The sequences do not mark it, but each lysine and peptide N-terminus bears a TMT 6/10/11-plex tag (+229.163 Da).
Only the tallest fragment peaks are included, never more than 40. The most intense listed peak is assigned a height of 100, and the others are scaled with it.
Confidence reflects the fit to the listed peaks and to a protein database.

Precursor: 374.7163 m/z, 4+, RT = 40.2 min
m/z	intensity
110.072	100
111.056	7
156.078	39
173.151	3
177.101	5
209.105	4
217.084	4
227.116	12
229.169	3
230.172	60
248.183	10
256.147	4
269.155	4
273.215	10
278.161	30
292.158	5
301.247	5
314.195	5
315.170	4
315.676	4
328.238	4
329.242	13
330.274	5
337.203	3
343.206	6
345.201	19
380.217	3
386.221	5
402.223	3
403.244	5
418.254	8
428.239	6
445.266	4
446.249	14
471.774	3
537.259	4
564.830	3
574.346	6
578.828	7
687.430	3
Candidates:
  DTHKSEIAH - 99%
Calculated monoisotopic mass: 1494.8196 Da; Intensity explained: 68%; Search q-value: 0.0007; Protein's organism: Bos taurus; Observed mass: 1494.836 Da; Specificity: one end was not made by the enzyme
Assignments:
imm(H) 110.072
y1+ 156.078
y2-H2O+ 209.105
int. SE 217.084
y2+ 227.116
whole tag 230.172
b3++ 292.158
b4+++ 314.195
b5+++ 343.206
b1+ 345.201
b6+++ 386.221
a2+ 418.254
b2-H2O+ 428.239
b2+ 446.249
int. KSE 574.346
b6++ 578.828
int. KSEI 687.430

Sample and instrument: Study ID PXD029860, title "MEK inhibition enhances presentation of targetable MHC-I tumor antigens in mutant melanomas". The analysed material came from Homo sapiens. Sample details: strain: SK-MEL-28; material: melanoma cells. Protein cleavage by trypsin. Data were collected with HCD fragmentation on Orbitrap Exploris 480.